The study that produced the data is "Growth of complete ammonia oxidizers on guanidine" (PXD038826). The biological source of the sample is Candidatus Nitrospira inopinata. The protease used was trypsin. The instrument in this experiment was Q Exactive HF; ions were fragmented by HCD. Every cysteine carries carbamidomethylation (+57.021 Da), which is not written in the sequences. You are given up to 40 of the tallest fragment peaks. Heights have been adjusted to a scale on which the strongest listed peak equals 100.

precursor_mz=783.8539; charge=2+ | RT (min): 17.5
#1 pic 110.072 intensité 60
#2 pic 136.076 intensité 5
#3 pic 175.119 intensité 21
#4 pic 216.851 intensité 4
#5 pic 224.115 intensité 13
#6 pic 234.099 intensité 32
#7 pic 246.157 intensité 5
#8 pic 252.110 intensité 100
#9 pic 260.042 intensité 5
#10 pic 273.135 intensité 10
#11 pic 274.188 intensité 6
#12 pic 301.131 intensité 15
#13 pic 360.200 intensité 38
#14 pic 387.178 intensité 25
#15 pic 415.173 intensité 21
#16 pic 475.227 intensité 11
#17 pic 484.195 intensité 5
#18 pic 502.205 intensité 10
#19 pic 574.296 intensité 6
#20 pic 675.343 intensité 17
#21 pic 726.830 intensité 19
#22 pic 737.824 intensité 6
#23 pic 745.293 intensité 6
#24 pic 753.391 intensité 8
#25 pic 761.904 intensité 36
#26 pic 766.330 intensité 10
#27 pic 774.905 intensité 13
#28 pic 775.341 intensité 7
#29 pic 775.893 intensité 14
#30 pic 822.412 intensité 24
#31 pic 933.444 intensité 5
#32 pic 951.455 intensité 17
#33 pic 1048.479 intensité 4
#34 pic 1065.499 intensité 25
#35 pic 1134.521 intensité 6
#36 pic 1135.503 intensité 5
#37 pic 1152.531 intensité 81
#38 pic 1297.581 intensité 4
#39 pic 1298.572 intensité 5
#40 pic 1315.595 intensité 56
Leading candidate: GGHYSNEFTVDNAR
Confidence: firm
Close rivals: n/a
Bonds covered: 12 of 13
Observed mass: 1565.693 Da
Peptide ends: one end was not made by the enzyme
Fragment annotation:
imm(H)	110.072
imm(Y)	136.076
y1	175.119
a3	224.115
b3-18	234.099
y2	246.157
b3	252.110
internal HY-28	273.135
internal HY	301.131
y3	360.200
a4	387.178
b4	415.173
y4	475.227
b5-18	484.195
b5	502.205
y5	574.296
y6	675.343
y12^2	726.830
b7	745.293
prec-17^2	775.341
y7	822.412
y8-18	933.444
y8	951.455
y9-17	1048.479
y9	1065.499
y10-18	1134.521
y10-17	1135.503
y10	1152.531
y11-18	1297.581
y11-17	1298.572
y11	1315.595